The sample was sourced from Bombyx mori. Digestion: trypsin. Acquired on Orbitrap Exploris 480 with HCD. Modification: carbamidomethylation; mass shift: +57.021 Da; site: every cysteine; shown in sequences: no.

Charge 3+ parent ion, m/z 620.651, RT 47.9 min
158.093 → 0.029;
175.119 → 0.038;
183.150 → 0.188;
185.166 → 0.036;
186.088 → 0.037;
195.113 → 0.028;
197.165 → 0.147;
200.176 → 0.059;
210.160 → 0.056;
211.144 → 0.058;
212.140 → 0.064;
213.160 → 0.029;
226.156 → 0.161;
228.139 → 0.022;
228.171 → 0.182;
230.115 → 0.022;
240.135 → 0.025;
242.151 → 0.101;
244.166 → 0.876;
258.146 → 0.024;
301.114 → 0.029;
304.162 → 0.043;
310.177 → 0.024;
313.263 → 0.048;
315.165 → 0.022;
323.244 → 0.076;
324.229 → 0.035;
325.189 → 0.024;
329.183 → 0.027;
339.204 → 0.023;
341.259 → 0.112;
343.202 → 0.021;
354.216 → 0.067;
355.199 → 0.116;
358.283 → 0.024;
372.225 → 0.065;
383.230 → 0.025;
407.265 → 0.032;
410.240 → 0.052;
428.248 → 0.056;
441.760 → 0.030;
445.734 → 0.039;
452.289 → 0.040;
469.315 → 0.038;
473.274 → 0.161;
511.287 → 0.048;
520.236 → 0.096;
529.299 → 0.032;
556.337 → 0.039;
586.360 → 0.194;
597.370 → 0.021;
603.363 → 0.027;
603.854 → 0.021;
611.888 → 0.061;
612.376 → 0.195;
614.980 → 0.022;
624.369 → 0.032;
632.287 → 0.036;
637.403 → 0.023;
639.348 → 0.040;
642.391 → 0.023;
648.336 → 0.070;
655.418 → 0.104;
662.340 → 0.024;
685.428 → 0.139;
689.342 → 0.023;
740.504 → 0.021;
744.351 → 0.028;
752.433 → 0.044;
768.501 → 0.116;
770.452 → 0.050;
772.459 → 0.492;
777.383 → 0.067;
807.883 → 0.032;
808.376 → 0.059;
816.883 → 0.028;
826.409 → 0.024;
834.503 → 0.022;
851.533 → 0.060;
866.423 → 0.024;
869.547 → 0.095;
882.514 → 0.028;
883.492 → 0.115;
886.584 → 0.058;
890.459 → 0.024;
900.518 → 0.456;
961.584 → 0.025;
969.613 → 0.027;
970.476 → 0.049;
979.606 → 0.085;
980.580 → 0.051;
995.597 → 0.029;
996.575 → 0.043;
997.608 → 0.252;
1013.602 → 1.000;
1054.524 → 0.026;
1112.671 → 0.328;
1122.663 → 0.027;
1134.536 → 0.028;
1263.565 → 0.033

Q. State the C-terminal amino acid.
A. The residue is arginine (R).

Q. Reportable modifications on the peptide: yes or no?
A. No modifications to list.

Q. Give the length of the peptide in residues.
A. The peptide is 15 residues long.

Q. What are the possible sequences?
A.
  KVQQIEEDLEKSEER (prob. 98%)

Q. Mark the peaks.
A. 158.093 [y1-NH3], 175.119 [y1], 200.176 [a2], 210.160 [b2-H2O], 211.144 [b2-NH3], 228.171 [b2], 304.162 [y2], 339.204 [b3-NH3], 355.199 [b6-NH3++], 445.734 [y7++], 520.236 [y4], 597.370 [b5], 614.980 [precursor-NH3+++], 632.287 [y10++], 648.336 [y5], 662.340 [b11-NH3++], 744.351 [y12-NH3++], 777.383 [y6], 807.883 [y13-H2O++], 808.376 [y13-NH3++], 816.883 [y13++], 866.423 [y14++], 890.459 [y7], 970.476 [b8], 1134.536 [y9], 1263.565 [y10]
Probably co-isolated: KVLQSVLTQPK [z=2] - 244.166 [y2], 372.225 [y3], 469.315 [b4], 473.274 [y4], 586.360 [y5], 655.418 [b6], 685.428 [y6], 768.501 [b7], 772.459 [y7], 869.547 [b8], 900.518 [y8], 997.608 [b9], 1013.602 [y9], 1112.671 [y10]